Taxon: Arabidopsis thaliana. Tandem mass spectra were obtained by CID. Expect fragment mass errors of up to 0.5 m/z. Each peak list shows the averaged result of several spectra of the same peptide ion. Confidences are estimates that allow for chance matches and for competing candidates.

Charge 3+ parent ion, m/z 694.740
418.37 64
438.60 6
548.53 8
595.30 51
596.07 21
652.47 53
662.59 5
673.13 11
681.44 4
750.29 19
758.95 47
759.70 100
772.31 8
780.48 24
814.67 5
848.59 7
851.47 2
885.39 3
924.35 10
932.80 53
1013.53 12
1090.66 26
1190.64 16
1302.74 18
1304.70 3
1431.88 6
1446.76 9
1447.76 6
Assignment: [iTRAQ8plex]-LPFGEIEVLQSNK[iTRAQ8plex]
Assignment confidence: 0.99
Modified residues: an iTRAQ 8-plex tag on the N-terminus and an iTRAQ 8-plex tag on K13
Formula: C81[13C]14H156N22[15N]2O27
Matched intensity: 63%
Bonds covered: 8 of 12
Organism: Arabidopsis thaliana
Ion assignments:
  652.47 y3
  780.48 y4
  418.37 b1
  662.59 b3
  848.59 b5
  1090.66 b7
  595.30 b8(2+)
  1302.74 b9
  759.70 b11(2+)
  548.53 y2-NH3
  750.29 b11-H2O(2+)